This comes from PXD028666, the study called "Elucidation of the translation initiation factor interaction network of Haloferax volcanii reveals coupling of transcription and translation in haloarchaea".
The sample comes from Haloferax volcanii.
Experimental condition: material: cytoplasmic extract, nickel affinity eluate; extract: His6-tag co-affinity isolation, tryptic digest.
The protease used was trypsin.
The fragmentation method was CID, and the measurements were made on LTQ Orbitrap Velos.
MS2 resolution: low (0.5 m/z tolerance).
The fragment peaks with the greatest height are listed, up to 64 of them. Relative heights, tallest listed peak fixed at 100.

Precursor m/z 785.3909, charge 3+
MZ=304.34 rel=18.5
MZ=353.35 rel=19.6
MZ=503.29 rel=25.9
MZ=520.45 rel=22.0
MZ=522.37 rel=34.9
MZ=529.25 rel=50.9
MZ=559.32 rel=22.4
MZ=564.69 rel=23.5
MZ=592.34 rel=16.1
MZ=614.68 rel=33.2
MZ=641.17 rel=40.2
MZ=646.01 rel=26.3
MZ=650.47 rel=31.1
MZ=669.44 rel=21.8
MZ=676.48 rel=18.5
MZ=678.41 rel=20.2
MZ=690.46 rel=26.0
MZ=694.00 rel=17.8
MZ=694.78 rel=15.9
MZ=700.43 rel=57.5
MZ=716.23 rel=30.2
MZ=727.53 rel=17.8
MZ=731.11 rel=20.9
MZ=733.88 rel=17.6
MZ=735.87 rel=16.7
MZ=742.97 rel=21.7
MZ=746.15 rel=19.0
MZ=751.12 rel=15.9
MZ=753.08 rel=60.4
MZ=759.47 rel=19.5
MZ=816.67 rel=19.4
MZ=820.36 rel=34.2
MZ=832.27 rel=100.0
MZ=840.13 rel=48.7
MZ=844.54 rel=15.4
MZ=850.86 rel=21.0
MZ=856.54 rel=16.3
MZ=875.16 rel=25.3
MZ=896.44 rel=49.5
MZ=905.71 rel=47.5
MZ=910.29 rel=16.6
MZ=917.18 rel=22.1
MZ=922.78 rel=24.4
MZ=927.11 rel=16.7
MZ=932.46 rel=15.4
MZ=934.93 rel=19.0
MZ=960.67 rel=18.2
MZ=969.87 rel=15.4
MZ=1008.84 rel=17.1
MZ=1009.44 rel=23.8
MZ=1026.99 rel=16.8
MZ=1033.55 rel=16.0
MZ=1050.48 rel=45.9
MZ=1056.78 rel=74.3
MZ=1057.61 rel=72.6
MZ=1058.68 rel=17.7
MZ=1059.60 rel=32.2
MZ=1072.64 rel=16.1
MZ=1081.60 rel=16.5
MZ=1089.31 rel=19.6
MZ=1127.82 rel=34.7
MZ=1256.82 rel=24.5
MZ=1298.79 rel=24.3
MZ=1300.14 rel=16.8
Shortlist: {"GVVHEFTKTVEAPNENVAQER": "strong"}
Modifications: none
Theoretical neutral mass: 2353.1662 Da
Error: -6.5 ppm
Matched intensity: 35%
Protein match: Large ribosomal subunit protein eL20 (rpl18a, A0A558GAD4)
Order taken from the database: G1-V3, H4-E5, T7-T9, P13-E15, N16-V17, A18-Q19, E20-R21
Fragment matches:
y9: 1056.78
y18+++: 700.43
y14+++ or y9++: 529.25
y18++: 1050.48
b12-H2O++: 641.17
b5: 522.37
y10: 1127.82
b15++: 820.36
b11++: 614.68
y6: 716.23
y4: 503.29
y11: 1256.82
b12: 1298.79
y10++: 564.69
y16++: 917.18
b6: 669.44
y12++: 678.41
y2: 304.34